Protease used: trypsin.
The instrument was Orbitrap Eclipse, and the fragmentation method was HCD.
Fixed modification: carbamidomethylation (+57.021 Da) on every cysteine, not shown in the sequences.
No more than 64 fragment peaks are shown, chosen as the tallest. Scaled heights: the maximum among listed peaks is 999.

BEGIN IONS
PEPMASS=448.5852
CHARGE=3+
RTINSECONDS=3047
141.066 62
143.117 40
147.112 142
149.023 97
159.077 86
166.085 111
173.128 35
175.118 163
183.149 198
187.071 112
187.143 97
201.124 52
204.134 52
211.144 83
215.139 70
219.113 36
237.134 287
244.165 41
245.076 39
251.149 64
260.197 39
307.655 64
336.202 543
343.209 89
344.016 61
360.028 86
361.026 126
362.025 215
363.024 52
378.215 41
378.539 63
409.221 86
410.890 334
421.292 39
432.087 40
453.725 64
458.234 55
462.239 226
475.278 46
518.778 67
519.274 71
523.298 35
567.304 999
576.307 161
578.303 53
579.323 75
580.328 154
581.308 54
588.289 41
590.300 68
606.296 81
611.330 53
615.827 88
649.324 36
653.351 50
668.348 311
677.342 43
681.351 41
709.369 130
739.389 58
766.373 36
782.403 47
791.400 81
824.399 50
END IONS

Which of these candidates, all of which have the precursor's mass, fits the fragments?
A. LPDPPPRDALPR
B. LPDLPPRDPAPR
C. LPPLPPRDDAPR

Candidate C, LPPLPPRDDAPR. Matched b and y ion counts: 4 for A, 5 for B and 8 for C.

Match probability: 99%
Ion assignments:
  175.118 y1
  343.209 y3
  458.234 y4
  462.239 y8++
  518.778 y9++
  567.304 y10++
  378.539 y10+++
  615.827 y11++
  410.890 y11+++
  211.144 b2
  453.725 y8-NH3++
  576.307 b11-H2O++
  183.149 a2